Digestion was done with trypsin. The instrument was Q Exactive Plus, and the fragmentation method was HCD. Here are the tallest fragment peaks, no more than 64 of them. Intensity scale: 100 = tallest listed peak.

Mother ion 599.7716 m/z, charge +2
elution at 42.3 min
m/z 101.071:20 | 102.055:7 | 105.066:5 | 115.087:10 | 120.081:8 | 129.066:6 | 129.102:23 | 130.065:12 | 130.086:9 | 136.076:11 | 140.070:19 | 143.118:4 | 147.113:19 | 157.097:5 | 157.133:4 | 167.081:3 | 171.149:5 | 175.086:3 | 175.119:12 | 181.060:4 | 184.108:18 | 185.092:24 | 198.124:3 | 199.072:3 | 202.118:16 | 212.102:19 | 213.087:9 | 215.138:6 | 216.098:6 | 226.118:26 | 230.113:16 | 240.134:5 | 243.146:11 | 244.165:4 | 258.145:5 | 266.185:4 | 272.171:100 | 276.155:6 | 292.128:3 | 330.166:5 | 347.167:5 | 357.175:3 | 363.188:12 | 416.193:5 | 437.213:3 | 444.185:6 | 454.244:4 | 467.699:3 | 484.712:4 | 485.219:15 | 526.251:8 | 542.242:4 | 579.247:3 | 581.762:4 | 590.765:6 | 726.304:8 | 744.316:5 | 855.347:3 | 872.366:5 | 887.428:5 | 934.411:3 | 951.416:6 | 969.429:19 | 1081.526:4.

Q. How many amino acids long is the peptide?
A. The peptide has 9 residues.

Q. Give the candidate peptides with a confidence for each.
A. QTPQW[+31.9898]YSEK
Confidence in the match: 0.90
Competing matches: nothing close

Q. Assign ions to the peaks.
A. 147.113 y1 | 276.155 y2 | 363.188 y3 | 526.251 y4 | 744.316 y5 | 969.429 y7 | 485.219 y7^2+ | 230.113 b2 | 129.102 y1-H2O | 130.086 y1-NH3 | 258.145 y2-H2O | 726.304 y5-H2O | 855.347 y6-NH3 | 951.416 y7-H2O | 212.102 b2-H2O | 213.087 b2-NH3 | 437.213 b4-H2O | 101.071 a1 | 202.118 a2 | 590.765 p-H2O^2+ | 444.185 int PQW[+31.9898] | 102.055 Imm-E | 136.076 Imm-Y

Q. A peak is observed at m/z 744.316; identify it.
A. The m/z 744.316 peak is y5, meaning the last 5 residues (WYSEK), charge 1+.

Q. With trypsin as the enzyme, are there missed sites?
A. None.

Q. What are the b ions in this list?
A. b2.